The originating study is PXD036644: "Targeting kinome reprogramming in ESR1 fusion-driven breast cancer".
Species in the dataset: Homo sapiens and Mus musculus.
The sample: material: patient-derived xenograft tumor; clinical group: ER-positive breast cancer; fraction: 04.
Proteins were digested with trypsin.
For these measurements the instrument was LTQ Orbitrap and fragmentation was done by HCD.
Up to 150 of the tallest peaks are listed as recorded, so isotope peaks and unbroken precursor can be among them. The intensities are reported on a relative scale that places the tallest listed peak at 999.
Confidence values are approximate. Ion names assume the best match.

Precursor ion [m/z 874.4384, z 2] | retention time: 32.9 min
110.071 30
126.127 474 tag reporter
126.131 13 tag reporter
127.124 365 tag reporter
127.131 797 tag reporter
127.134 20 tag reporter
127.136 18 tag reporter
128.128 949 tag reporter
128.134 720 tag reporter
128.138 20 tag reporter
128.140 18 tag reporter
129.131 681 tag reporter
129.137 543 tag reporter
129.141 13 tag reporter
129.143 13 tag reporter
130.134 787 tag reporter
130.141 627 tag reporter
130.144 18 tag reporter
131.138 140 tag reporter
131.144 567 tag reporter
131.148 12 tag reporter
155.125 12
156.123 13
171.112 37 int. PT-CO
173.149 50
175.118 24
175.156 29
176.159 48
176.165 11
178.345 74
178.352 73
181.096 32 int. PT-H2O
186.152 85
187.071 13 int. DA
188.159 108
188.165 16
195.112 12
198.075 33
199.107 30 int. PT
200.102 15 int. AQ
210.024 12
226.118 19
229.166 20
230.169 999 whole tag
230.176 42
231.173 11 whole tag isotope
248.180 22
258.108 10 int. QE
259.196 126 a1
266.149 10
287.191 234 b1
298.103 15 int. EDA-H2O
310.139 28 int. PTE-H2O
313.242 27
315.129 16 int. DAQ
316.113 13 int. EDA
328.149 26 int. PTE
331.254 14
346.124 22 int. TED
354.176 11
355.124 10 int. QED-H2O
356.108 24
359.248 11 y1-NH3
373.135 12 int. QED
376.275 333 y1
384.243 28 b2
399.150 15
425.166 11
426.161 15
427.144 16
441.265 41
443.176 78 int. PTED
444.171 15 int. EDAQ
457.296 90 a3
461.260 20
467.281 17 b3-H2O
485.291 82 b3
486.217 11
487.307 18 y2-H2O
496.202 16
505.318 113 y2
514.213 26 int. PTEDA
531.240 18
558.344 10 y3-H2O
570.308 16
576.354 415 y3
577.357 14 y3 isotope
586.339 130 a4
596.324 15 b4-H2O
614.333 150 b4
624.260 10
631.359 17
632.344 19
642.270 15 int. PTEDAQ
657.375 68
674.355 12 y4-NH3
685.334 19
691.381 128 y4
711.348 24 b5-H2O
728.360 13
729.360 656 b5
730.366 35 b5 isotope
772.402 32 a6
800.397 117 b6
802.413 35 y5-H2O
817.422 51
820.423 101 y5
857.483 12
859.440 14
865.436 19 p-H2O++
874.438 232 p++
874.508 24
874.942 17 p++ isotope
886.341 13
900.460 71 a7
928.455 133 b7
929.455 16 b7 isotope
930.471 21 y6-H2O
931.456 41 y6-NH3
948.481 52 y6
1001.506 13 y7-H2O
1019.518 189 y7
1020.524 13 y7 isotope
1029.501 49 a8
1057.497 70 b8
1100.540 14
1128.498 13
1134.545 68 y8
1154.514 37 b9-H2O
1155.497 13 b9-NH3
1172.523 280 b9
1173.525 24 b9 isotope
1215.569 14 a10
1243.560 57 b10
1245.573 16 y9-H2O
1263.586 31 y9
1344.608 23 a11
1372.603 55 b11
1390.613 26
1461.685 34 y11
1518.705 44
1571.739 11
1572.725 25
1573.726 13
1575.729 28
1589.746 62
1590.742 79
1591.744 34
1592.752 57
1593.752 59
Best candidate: [TMT6plex]-GPTEDAQEDAEK[TMT6plex] - 99%
PTMs: a TMT 6/10/11-plex tag on the N-terminus and a TMT 6/10/11-plex tag on K12 | Precursor mass error: -3.2 ppm | Matched intensity: 88% | Backbone bonds with an ion: 11 of 11 | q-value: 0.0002 | Protein's organism: Homo sapiens | Neutral mass: 1746.862 Da